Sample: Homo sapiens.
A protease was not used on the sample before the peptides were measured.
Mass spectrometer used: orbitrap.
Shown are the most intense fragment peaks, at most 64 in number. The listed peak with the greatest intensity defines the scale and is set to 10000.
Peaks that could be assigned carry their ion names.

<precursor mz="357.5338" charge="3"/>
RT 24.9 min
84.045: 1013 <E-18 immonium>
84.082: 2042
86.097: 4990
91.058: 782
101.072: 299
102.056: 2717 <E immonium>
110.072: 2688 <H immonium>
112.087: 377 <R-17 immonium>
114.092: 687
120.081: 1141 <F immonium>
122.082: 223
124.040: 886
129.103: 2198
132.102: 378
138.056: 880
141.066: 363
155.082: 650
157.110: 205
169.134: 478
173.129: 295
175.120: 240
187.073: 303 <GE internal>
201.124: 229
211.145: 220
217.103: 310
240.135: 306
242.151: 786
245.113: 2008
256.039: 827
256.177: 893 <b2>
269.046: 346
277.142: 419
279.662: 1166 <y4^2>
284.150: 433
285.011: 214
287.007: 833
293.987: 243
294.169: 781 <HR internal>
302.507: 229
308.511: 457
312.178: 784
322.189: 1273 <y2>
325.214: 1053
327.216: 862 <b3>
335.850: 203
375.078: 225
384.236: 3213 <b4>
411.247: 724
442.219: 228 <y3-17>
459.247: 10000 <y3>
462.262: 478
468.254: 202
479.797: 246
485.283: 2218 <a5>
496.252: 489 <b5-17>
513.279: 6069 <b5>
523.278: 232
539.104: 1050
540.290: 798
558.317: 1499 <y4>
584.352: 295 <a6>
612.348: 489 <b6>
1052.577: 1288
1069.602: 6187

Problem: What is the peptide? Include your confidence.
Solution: RVAGEVHRF [99%]

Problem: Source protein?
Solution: Magnesium transporter MRS2 homolog, mitochondrial (MRS2, Q9HD23), residues 61 to 69.